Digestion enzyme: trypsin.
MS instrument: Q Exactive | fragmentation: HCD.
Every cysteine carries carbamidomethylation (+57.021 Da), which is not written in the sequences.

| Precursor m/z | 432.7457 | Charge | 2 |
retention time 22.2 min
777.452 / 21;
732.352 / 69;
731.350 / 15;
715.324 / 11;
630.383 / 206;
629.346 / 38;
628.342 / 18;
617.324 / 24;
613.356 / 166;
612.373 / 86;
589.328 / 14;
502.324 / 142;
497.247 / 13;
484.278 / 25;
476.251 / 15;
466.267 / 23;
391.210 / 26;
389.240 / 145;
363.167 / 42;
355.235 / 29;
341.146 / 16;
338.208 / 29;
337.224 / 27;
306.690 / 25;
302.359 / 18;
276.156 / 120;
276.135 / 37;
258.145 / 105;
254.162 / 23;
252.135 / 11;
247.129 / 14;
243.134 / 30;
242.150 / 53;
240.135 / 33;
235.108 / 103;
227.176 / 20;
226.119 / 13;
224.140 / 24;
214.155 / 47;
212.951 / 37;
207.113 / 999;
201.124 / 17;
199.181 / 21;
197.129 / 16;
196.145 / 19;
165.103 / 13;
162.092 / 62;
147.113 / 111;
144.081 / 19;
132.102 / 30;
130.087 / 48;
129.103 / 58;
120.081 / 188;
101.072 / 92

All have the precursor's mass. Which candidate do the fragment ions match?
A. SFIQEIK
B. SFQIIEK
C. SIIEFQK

B; SFQIIEK.

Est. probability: 0.99
Annotated peaks:
207.113: a2
630.383: y5
120.081: Imm-F
613.356: y5-NH3
389.240: y3
502.324: y4
276.156: y2
147.113: y1
258.145: y2-H2O
235.108: b2
101.072: Imm-Q
612.373: y5-H2O
129.103: y1-H2O
242.150: internal QI
130.087: y1-NH3
214.155: internal QI-CO
363.167: b3
276.135: internal FQ
243.134: internal IE
355.235: internal QII
306.690: y5-H2O²⁺
484.278: internal QIIE
777.452: y6
199.181: internal II-CO
227.176: internal II
476.251: b4